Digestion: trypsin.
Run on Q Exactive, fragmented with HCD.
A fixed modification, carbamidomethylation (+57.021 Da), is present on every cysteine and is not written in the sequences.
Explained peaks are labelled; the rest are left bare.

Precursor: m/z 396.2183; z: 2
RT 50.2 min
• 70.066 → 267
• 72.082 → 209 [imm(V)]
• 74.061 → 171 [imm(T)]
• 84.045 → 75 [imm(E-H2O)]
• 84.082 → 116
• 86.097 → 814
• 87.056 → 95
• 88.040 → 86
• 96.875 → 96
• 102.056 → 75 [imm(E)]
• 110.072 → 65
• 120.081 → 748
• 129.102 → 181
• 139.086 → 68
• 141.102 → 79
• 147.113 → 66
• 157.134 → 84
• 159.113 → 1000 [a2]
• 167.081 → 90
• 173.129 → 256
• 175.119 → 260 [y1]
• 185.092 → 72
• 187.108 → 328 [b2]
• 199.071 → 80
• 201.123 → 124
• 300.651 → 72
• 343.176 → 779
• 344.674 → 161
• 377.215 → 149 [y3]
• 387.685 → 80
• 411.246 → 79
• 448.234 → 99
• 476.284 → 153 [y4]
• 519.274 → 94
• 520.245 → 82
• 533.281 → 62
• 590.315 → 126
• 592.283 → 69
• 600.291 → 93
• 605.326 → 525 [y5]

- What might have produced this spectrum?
  1) SVEVTTR, probability 99%

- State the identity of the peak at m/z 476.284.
  Peak at m/z 476.284, assigned y4: the last 4 residues (VTTR), charge 1+.

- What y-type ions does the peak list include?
  y1, y3, y4 and y5.

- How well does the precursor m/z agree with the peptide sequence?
  Calculated m/z 396.2165 implies an error of +4.5 ppm.